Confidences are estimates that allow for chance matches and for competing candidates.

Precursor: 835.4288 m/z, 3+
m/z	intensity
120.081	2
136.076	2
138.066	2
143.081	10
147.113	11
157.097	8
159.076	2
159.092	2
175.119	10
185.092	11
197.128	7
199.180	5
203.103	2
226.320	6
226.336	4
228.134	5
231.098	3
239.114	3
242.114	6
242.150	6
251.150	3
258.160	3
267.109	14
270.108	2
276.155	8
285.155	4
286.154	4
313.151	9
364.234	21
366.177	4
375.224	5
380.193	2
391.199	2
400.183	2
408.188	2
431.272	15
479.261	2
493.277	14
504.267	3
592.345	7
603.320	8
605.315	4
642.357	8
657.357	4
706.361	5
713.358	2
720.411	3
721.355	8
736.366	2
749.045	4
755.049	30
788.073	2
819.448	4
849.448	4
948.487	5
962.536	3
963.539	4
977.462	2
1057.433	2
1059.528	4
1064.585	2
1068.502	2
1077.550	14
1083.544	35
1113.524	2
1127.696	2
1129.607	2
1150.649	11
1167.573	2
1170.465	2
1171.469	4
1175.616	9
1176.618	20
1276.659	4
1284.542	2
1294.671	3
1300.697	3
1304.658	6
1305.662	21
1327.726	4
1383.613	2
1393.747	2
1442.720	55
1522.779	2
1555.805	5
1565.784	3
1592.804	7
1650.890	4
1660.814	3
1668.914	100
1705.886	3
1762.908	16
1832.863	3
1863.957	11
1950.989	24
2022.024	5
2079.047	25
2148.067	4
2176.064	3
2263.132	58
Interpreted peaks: 2263.132 y21, 1083.544 y20++, 755.049 y21+++, 2079.047 y19, 1950.989 y17, 1762.908 y15, 431.272 y3, 1863.957 y16, 175.119 y1, 143.081 b2, 313.151 int PSGA, 603.320 y5, 1592.804 y13, 242.150 b3, 242.114 int PSG, 2022.024 y18, 706.361 y12-H2O++, 286.154 y2-NH3, 2148.067 y20-H2O, 1705.886 y14, 1300.697 y11, 136.076 imm(Y), 400.183 int PSGAS, 788.073 y22+++
Match: AAVPSGASTGIYEALELRDGDKQR
Posterior probability: 99%
Chemical formula: C106H174N32O38 | Calculated mass: 2503.2667 Da | Precursor error: -0.8 ppm | Bonds covered: 14 of 23 | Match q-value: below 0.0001 | Protein: Gamma-enolase (Eno2, P07323) | Precursor neutral mass: 2503.265 Da | Order not shown by the fragments: Y12-E13, A14-D19, G20-D21, K22-Q23

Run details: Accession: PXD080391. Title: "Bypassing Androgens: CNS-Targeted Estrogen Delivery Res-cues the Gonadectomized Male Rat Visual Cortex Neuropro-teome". Biological source: Rattus norvegicus. Sample details: strain: Brown Norway; material: visual cortex; treatment: orchiectomy. Digestion of the proteins employed trypsin. What were the spectra measured on? Orbitrap Exploris 480.